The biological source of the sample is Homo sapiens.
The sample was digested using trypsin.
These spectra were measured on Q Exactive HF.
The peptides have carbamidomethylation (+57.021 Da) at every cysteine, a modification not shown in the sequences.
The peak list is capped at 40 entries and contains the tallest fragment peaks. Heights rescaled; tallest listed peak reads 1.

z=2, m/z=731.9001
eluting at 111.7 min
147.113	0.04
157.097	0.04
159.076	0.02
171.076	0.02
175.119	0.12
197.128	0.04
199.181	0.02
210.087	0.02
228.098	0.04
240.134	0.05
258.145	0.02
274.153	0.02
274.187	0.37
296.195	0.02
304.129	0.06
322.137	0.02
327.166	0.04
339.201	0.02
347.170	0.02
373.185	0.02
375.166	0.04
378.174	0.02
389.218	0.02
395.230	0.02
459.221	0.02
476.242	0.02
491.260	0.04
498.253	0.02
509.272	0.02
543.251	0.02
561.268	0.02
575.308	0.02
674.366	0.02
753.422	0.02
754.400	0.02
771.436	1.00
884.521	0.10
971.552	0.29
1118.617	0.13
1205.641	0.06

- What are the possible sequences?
  VGTSFSIPVVSDVR (prob. 0.99)

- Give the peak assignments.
  157.097 -> b2 | 159.076 -> int GT | 175.119 -> y1 | 197.128 -> int PV | 240.134 -> b3-H2O | 258.145 -> b3 | 274.187 -> y2 | 296.195 -> int PVV | 304.129 -> int SFS-H2O | 322.137 -> int SFS | 327.166 -> b4-H2O | 389.218 -> y3 | 459.221 -> y4-NH3 | 476.242 -> y4 | 498.253 -> int PVVSD | 561.268 -> b6-H2O | 575.308 -> y5 | 753.422 -> y7-H2O | 771.436 -> y7 | 884.521 -> y8 | 971.552 -> y9 | 1118.617 -> y10 | 1205.641 -> y11

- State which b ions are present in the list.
  b2 and b3.

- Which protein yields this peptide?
  Ribosomal RNA small subunit methyltransferase NEP1 (EMG1, Q92979), residues 174 to 187.

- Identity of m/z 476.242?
  The ion observed at m/z 476.242 is y4. It represents the last 4 residues (SDVR), charge 1+.